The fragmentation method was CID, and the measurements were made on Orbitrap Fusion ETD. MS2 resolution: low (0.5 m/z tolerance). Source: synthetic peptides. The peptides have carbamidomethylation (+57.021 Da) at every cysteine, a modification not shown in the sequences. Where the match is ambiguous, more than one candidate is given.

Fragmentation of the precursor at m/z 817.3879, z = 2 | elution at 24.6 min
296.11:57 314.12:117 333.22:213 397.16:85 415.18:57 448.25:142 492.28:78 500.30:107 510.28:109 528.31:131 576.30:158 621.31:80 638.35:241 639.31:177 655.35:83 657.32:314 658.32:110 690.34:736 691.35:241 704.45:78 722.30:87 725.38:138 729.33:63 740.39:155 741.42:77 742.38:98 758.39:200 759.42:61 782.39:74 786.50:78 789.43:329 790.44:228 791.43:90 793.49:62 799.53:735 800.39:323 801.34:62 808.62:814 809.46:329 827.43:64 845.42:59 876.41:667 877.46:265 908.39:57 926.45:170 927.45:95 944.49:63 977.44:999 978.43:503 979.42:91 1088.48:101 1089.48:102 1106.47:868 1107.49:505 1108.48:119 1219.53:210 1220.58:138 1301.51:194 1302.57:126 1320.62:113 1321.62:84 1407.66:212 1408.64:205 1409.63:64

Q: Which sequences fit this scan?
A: PESTLETSVNQDTGR [high]

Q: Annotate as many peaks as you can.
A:
mz,ion
977.44,y9
1106.47,y10
808.62,prec-H2O 2+
690.34,y6
876.41,y8
1107.49,y10 iso1
978.43,y9 iso1
789.43,y7
657.32,b6
877.46,y8 iso1
691.35,y6 iso1
333.22,y3
1407.66,y13
1219.53,y11
1408.64,y13 iso1
758.39,b7
1301.51,b12
926.45,b9-H2O
576.30,y5
740.39,b7-H2O
448.25,y4
1220.58,y11 iso1
528.31,b5
1302.57,b12 iso1
314.12,b3
1320.62,y12
658.32,b6 iso1
510.28,b5-H2O
500.30,a5
1089.48,y10-NH3
1088.48,y10-H2O
927.45,b9-H2O iso1
397.16,b4-H2O
1321.62,y12 iso1
704.45,y13 2+
741.42,b7-H2O iso1
827.43,b8-H2O
944.49,b9
759.42,b7 iso1
845.42,b8
296.11,b3-H2O
415.18,b4